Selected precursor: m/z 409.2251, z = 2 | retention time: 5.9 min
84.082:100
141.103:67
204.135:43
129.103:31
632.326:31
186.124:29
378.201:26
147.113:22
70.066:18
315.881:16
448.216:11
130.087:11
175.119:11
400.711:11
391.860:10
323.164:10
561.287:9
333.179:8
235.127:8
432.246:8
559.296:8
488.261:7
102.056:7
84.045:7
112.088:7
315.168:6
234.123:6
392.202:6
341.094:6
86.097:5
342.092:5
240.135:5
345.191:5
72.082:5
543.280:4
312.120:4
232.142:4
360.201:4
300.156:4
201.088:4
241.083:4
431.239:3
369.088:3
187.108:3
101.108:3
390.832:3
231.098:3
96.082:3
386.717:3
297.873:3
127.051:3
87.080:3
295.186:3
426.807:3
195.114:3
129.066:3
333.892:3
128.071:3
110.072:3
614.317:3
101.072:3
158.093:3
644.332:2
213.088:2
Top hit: [Carbamidomethyl]-KAEVEGK 80% / K[Carbamidomethyl]AEVEGK 10%
The doubt is over which residue is modified.
Protein match: Heterogeneous nuclear ribonucleoprotein U (HNRNPU, Q00839); Taxon: Homo sapiens
Fragment annotation (top candidate): [(84.082, "immonium K-NH3"), (204.135, "y2"), (129.103, "y1-H2O"), (632.326, "y6"), (186.124, "b1"), (147.113, "y1"), (130.087, "y1-NH3"), (400.711, "parent-NH3++"), (561.287, "y5"), (333.179, "y3"), (432.246, "y4"), (102.056, "immonium E"), (84.045, "immonium E-H2O"), (315.168, "y3-H2O"), (240.135, "b2-NH3"), (72.082, "immonium V"), (543.280, "y5-H2O"), (300.156, "int AEV"), (187.108, "y2-NH3"), (101.108, "immonium K"), (614.317, "b5")]

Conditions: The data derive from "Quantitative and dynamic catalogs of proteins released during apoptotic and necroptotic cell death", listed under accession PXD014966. The biological material was derived from Homo sapiens. Recorded for this sample: time: 7 h; method: label-free. Protease used: trypsin. Fragmentation mode: HCD.